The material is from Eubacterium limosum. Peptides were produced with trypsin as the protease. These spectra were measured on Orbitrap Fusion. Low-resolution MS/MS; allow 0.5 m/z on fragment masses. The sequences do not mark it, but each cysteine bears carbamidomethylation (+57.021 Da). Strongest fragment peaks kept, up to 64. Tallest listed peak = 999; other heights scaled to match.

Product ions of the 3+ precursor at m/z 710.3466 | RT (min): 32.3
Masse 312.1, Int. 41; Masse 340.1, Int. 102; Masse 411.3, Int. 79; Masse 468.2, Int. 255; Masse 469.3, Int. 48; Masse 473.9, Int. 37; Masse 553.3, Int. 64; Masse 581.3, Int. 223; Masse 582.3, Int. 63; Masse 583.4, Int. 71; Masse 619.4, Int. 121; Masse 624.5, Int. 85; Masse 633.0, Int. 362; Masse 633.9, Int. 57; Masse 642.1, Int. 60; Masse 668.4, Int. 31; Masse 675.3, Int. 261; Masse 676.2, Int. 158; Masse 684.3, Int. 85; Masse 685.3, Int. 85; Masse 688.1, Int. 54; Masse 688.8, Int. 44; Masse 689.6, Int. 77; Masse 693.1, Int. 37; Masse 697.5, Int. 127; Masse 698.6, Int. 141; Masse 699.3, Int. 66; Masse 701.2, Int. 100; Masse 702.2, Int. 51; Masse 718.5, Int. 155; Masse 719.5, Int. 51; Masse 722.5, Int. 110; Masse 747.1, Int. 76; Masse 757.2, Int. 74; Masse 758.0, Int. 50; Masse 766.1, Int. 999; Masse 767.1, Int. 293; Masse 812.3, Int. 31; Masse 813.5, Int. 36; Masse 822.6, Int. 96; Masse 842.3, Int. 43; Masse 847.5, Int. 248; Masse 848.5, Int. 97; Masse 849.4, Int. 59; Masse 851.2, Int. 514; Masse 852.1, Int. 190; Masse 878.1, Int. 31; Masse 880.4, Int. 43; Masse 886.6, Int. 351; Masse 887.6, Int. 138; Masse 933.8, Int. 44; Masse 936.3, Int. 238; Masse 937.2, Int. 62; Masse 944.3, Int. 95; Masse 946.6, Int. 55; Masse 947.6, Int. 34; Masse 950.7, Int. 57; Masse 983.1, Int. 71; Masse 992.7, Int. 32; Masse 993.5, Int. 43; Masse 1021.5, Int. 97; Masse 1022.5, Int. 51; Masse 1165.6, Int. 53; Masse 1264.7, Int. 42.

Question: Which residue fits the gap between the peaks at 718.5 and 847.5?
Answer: The difference is 129.0, which corresponds to glutamate (E), residue mass 129.0.

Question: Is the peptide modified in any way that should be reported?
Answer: Negative.

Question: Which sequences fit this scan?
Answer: EEVAGLSDHMNVEVMEIVK (0.99)

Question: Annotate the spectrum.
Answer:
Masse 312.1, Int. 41 ?; Masse 340.1, Int. 102 b3-H2O; Masse 411.3, Int. 79 b4-H2O; Masse 468.2, Int. 255 b5-H2O; Masse 469.3, Int. 48 b5-H2O iso1; Masse 473.9, Int. 37 y8^2; Masse 553.3, Int. 64 ?; Masse 581.3, Int. 223 b6-H2O; Masse 582.3, Int. 63 b6-H2O iso1; Masse 583.4, Int. 71 ?; Masse 619.4, Int. 121 y5; Masse 624.5, Int. 85 y17^3; Masse 633.0, Int. 362 b12-H2O^2; Masse 633.9, Int. 57 ?; Masse 642.1, Int. 60 b12^2; Masse 668.4, Int. 31 b7-H2O; Masse 675.3, Int. 261 ?; Masse 676.2, Int. 158 ?; Masse 684.3, Int. 85 ?; Masse 685.3, Int. 85 ?; Masse 688.1, Int. 54 ?; Masse 688.8, Int. 44 ?; Masse 689.6, Int. 77 ?; Masse 693.1, Int. 37 ?; Masse 697.5, Int. 127 b13-H2O^2; Masse 698.6, Int. 141 ?; Masse 699.3, Int. 66 ?; Masse 701.2, Int. 100 ?; Masse 702.2, Int. 51 ?; Masse 718.5, Int. 155 y6; Masse 719.5, Int. 51 y6 iso1; Masse 722.5, Int. 110 y12^2; Masse 747.1, Int. 76 ?; Masse 757.2, Int. 74 ?; Masse 758.0, Int. 50 ?; Masse 766.1, Int. 999 y13^2; Masse 767.1, Int. 293 ?; Masse 812.3, Int. 31 ?; Masse 813.5, Int. 36 ?; Masse 822.6, Int. 96 y14^2; Masse 842.3, Int. 43 ?; Masse 847.5, Int. 248 y7; Masse 848.5, Int. 97 y7 iso1; Masse 849.4, Int. 59 ?; Masse 851.2, Int. 514 y15^2; Masse 852.1, Int. 190 ?; Masse 878.1, Int. 31 ?; Masse 880.4, Int. 43 ?; Masse 886.6, Int. 351 y16^2; Masse 887.6, Int. 138 ?; Masse 933.8, Int. 44 ?; Masse 936.3, Int. 238 y17^2; Masse 937.2, Int. 62 ?; Masse 944.3, Int. 95 ?; Masse 946.6, Int. 55 y8; Masse 947.6, Int. 34 y8 iso1; Masse 950.7, Int. 57 ?; Masse 983.1, Int. 71 ?; Masse 992.7, Int. 32 ?; Masse 993.5, Int. 43 ?; Masse 1021.5, Int. 97 ?; Masse 1022.5, Int. 51 ?; Masse 1165.6, Int. 53 b11-H2O; Masse 1264.7, Int. 42 b12-H2O.